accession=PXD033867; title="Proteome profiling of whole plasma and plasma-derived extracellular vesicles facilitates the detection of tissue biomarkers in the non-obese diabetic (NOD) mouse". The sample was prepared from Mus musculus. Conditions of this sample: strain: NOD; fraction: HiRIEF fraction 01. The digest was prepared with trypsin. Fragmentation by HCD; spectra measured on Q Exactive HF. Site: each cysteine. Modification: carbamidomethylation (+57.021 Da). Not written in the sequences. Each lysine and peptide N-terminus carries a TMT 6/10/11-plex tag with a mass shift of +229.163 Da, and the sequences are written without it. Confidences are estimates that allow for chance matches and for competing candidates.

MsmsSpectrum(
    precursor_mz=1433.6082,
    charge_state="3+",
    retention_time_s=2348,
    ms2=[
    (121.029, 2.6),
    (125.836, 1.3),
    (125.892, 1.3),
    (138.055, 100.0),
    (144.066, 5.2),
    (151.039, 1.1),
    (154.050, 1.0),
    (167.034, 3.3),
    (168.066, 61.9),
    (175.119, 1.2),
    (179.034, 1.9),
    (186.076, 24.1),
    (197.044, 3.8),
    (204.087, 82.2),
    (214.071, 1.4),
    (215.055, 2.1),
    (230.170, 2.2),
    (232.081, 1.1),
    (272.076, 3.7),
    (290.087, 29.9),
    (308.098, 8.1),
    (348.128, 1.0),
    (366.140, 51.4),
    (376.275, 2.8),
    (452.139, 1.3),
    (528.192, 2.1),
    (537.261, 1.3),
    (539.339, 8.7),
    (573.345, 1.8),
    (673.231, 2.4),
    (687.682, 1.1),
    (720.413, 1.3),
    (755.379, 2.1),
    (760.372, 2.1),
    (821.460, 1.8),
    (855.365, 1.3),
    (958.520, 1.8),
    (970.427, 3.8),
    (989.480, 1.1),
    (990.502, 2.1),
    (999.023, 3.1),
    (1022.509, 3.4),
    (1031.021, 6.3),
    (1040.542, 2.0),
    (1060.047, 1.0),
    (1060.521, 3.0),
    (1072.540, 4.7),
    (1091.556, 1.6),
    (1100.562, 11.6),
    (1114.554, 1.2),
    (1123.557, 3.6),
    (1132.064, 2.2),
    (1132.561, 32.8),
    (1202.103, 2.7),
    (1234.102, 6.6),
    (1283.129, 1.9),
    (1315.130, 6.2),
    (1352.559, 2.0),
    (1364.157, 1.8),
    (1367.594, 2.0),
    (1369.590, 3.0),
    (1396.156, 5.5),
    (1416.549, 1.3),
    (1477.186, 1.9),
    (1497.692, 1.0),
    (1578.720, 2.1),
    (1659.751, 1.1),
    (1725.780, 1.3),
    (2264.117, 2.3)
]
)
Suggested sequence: LTEFTHN[Glycan:HexNAc4Hex5NeuGc2]STM[Oxidation]DYK as its M+1 isotope (90%)
Mods: an N-glycan of composition HexNAc4Hex5NeuGc2 on N7 and oxidation on M10
Theoretical neutral mass: 4296.7913 Da
Explained intensity: 82%
Matched peaks: {"138.055": "HexNAc fragment", "204.087": "HexNAc", "168.066": "HexNAc-2H2O", "366.140": "HexHexNAc", "1132.561": "Y1++", "290.087": "NeuGc-H2O", "186.076": "HexNAc-H2O", "539.339": "y2", "308.098": "NeuGc", "1234.102": "Y2++", "1031.021": "Y0++", "1315.130": "Y3++", "1396.156": "Y4++", "144.066": "HexNAc fragment", "376.275": "y1", "2264.117": "Y1", "230.170": "tag ion", "755.379": "Y1+++", "528.192": "Hex2HexNAc", "1477.186": "Y5++", "821.460": "b5", "958.520": "b6", "573.345": "b3", "720.413": "b4", "687.682": "Y0+++", "989.480": "y6"}